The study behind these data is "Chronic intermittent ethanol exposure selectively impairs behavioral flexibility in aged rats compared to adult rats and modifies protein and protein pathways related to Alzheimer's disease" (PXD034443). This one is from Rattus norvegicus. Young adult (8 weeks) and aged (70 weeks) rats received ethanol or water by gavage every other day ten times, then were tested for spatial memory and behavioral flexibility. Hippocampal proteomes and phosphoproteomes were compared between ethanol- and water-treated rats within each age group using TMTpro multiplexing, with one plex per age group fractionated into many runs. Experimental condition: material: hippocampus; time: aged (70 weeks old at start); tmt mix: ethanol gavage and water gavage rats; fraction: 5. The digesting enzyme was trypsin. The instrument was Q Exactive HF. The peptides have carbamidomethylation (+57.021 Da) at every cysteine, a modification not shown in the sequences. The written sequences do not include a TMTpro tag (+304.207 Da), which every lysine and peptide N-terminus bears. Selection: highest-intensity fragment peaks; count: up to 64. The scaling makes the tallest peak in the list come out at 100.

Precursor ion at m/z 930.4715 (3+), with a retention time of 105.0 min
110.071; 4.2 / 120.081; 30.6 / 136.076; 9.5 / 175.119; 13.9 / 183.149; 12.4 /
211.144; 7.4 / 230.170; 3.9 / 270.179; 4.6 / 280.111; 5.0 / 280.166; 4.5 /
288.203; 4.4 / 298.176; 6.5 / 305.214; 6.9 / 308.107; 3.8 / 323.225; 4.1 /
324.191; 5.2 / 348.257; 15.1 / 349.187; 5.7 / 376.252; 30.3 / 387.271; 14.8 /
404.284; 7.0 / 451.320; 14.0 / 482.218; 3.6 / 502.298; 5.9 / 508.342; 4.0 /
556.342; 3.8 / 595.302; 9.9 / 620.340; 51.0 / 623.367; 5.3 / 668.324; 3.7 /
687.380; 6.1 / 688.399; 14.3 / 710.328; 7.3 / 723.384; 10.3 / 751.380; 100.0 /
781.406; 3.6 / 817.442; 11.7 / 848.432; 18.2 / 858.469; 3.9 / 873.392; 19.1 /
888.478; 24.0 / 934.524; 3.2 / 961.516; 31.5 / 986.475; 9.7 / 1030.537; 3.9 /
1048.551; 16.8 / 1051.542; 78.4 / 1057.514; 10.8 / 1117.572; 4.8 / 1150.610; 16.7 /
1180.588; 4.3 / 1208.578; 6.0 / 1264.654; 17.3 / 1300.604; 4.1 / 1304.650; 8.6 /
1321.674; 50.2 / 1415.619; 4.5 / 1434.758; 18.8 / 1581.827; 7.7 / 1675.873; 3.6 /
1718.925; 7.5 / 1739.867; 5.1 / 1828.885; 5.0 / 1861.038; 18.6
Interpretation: APM[Oxidation]MPLSCFLGNVYAESVDVIR
Assignment confidence: low, 50%
Runners-up: APM[Oxidation]MPLSCFLGNVYAESVDVLR [low, 50%]
The I/L forms fit the peaks equally well.
Neutral mass: 2788.393 Da
Labelled peaks (first sequence): 120.081 (immonium F), 136.076 (immonium Y), 175.119 (y(1)), 183.149 (int PL-CO), 211.144 (int PL), 280.111 (int CF-CO), 280.166 (int PLS-H2O), 288.203 (y(2)), 298.176 (int PLS), 305.214 (tag ion), 308.107 (int CF), 348.257 (a(1)), 376.252 (b(1)), 387.271 (y(3)), 502.298 (y(4)), 556.342 (b(3)-CH4SO), 620.340 (b(3)), 687.380 (b(4)-CH4SO), 688.399 (y(6)), 723.384 (a(4)), 751.380 (b(4)), 817.442 (y(7)), 848.432 (b(5)), 888.478 (y(8)), 961.516 (b(6)), 1030.537 (b(7)-H2O), 1048.551 (b(7)), 1051.542 (y(9)), 1150.610 (y(10)), 1180.588 (a(8)), 1208.578 (b(8)), 1264.654 (y(11)), 1304.650 (y(12)-NH3), 1321.674 (y(12)), 1434.758 (y(13)), 1581.827 (y(14)), 1828.885 (y(16))